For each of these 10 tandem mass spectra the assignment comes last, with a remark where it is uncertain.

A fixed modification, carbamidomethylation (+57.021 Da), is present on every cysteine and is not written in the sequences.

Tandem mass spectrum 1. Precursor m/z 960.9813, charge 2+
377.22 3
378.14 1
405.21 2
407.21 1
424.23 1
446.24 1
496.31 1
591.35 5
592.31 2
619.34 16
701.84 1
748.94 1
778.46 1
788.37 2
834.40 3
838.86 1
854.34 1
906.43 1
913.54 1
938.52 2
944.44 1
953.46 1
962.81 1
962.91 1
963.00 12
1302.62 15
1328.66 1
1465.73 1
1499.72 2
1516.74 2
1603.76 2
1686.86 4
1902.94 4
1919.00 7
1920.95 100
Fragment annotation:
834.40 → y7
1302.62 → y11
1516.74 → y12
1686.86 → y14
405.21 → b4
619.34 → b5
1499.72 → y12-NH3
377.22 → a4
1920.95 → precursor
ID: YAGLK(hib)PEELPTCESLK
Posterior probability: 40%
Alternatives: other [60%]

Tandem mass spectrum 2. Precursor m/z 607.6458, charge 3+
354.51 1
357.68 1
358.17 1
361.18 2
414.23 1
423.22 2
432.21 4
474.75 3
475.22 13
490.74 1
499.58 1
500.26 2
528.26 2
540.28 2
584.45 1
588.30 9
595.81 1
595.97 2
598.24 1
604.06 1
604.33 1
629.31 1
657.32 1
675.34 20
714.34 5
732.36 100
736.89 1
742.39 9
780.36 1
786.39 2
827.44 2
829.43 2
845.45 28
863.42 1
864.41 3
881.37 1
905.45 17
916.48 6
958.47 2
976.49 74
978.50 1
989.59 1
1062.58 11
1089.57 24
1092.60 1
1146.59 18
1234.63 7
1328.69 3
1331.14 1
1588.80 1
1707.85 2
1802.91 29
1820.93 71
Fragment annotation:
361.18 → y3
475.22 → y4
588.30 → y5
675.34 → y6
732.36 → y7
845.45 → y8
423.22 → y8^2
916.48 → y9
540.28 → y10^2
1707.85 → y15
742.39 → b6
905.45 → b7
976.49 → b8
1089.57 → b9
1146.59 → b10
357.68 → y7-H2O^2
358.17 → y7-NH3^2
827.44 → y8-H2O
414.23 → y8-H2O^2
958.47 → b8-H2O
1328.69 → b12-H2O
1820.93 → precursor
ID: IGHGYK(hib)YAIGSLNEGR
Posterior probability: 90%
Mods: hydroxyisobutyrylation on K6
Precursor error: -3.4 ppm
Explained intensity: 81%
Organism: Mus musculus

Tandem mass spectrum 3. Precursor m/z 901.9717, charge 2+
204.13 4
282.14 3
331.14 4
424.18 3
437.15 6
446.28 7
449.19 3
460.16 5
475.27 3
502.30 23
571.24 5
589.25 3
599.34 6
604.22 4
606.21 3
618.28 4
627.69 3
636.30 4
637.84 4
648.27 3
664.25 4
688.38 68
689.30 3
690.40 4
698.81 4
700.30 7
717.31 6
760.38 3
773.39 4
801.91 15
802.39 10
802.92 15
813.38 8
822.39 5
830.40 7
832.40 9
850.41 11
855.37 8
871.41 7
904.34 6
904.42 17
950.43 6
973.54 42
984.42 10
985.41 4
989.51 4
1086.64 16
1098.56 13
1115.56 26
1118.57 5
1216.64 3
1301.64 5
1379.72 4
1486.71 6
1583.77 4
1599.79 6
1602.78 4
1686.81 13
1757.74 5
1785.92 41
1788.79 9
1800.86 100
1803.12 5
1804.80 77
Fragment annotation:
204.13 → y2
502.30 → y5
688.38 → y6
973.54 → y8
1086.64 → y9
773.39 → y13^2
1602.78 → y14
801.91 → y14^2
589.25 → b6
717.31 → b7
830.40 → b8
1115.56 → b10
1301.64 → b11
1486.71 → b13
1599.79 → b14
599.34 → y10-NH3^2
571.24 → b6-H2O
802.39 → a8
460.16 → internal-SDEQ
ID: SLGSDEQIAK(hib)WGQLGK
Posterior probability: 65%
Alternatives: other [35%]

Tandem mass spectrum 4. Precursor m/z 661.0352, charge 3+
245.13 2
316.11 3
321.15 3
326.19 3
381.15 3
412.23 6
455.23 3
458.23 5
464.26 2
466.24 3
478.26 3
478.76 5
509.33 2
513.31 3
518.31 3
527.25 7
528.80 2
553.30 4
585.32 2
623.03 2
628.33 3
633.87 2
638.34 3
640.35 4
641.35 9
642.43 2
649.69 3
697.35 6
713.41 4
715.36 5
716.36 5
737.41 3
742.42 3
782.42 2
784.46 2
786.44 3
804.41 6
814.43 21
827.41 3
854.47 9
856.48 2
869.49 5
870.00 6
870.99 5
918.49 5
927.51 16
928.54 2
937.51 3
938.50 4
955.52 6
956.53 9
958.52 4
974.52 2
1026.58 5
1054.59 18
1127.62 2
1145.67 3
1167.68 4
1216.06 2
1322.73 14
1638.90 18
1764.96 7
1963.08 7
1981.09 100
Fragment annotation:
412.23 → y4
527.25 → y5
640.35 → y6
854.47 → y7
955.52 → y8
478.26 → y8^2
1054.59 → y9
1167.68 → y10
633.87 → y11^2
1638.90 → y15
869.49 → y16^2
458.23 → b4
628.33 → b6
715.36 → b7
814.43 → b8
927.51 → b9
464.26 → b9^2
1026.58 → b10
1127.62 → b11
937.51 → y8-H2O
938.50 → y8-NH3
697.35 → b7-H2O
786.44 → a8
1981.09 → precursor
ID: DKVDVASVIVTK(hib)LDGHAK
Posterior probability: 90%
Mods: hydroxyisobutyrylation on K12
Precursor error: -2.7 ppm
Explained intensity: 63%

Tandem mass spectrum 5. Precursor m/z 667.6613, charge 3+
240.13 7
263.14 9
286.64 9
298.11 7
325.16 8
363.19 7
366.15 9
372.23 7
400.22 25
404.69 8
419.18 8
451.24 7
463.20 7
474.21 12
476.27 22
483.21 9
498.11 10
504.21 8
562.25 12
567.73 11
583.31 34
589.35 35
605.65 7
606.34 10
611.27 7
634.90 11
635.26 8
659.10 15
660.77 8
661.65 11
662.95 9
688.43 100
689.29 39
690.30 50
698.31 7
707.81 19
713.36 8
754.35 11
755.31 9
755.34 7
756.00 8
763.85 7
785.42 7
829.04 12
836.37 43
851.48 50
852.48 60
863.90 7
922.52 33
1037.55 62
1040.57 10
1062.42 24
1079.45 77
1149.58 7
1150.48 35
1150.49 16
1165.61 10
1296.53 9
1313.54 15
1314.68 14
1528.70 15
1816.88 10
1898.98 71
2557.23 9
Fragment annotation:
363.19 → y3
476.27 → y4
589.35 → y5
688.43 → y6
851.48 → y7
922.52 → y8
1037.55 → y9
1165.61 → y10
583.31 → y10^2
400.22 → b3
689.29 → b5
836.37 → b6
1079.45 → b8
1150.48 → b9
1313.54 → b10
1062.42 → b8-NH3
1296.53 → b10-NH3
754.35 → b12-H2O^2
372.23 → a3
661.65 → precursor-H2O^3
263.14 → internal-YV
504.21 → internal-K(hib)CE
ID: GQK(hib)CEFQDAYVLLSEK
Posterior probability: 40%
Alternatives: other [60%]

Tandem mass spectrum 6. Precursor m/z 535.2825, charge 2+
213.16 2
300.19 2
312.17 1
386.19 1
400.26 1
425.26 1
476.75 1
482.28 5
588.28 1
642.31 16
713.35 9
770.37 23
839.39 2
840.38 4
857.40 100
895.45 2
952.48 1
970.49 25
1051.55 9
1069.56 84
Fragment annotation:
312.17 → y2
425.26 → y3
482.28 → y4
642.31 → y5
713.35 → y6
770.37 → y7
857.40 → y8
970.49 → y9
213.16 → b2
300.19 → b3
588.28 → b6
895.45 → b9
839.39 → y8-H2O
840.38 → y8-NH3
952.48 → y9-H2O
476.75 → y9-H2O^2
1069.56 → precursor
ID: VLSGACGLHR
Posterior probability: 99%
Mods: only the fixed ones
Precursor error: +0.6 ppm
Explained intensity: 96%
Organism: Mus musculus

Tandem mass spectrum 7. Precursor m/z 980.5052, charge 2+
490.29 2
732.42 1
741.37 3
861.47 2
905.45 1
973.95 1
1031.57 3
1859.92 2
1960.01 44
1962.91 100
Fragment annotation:
490.29 → y3
732.42 → y5
861.47 → y6
1031.57 → y8
741.37 → b8
1960.01 → precursor
ID: VAGALAEEGMGLEEITK(hib)R
Posterior probability: 35%
Alternatives: other [65%]

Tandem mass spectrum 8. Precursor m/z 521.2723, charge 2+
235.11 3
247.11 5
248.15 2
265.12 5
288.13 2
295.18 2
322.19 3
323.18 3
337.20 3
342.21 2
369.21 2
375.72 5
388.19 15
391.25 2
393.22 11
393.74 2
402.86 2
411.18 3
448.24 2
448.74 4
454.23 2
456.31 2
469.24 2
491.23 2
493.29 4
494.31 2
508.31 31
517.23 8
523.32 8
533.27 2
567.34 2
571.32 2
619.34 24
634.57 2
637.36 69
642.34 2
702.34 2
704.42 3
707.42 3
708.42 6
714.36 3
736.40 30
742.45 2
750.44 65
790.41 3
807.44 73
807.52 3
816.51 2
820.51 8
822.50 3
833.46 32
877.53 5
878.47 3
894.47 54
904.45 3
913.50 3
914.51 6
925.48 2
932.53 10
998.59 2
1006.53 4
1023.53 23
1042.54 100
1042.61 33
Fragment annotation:
322.19 → y2
393.22 → y3
736.40 → y5
807.44 → y6
894.47 → y7
235.11 → b2
790.41 → y6-NH3
288.13 → b3-H2O
702.34 → b6-H2O
ID: FSAK(hib)EAFR
Posterior probability: 90%
Mods: hydroxyisobutyrylation on K4
Precursor error: +0.9 ppm
Explained intensity: 25%
Organism: Mus musculus

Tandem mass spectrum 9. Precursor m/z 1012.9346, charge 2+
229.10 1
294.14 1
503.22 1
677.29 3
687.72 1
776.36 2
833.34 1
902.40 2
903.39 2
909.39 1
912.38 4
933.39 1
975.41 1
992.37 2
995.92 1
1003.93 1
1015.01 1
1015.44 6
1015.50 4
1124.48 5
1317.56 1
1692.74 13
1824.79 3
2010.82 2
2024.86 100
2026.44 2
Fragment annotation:
677.29 → y5
776.36 → y6
1692.74 → y13
912.38 → y14^2
902.40 → b7
903.39 → y14-H2O^2
1003.93 → precursor-H2O^2
2024.86 → precursor
ID: SNMPEEK(hib)SEMVDDNWK
Posterior probability: 40%
Alternatives: other [60%]

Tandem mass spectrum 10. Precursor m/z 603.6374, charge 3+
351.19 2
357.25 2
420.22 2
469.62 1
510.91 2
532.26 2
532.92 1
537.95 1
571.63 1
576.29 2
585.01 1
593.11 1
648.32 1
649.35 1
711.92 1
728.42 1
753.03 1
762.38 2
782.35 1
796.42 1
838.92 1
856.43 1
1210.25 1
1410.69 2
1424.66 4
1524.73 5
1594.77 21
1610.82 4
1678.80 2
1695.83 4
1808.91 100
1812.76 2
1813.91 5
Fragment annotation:
648.32 → y9^2
1424.66 → y10
762.38 → y11^2
1594.77 → y12
1695.83 → y13
728.42 → b6
1678.80 → y13-NH3
1808.91 → precursor
ID: LTAVEK(hib)DRLDYEDR
Posterior probability: 35%
Alternatives: other [65%]

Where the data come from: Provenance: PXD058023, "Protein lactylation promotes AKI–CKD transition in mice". Sample organism: Mus musculus. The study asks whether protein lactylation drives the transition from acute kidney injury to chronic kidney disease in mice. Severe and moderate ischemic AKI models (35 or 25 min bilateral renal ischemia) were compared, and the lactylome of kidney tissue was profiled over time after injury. The sample was digested using trypsin. For these measurements the instrument was timsTOF Pro. Fragment m/z values are singly charged equivalents where a charge could be assigned, and as recorded otherwise.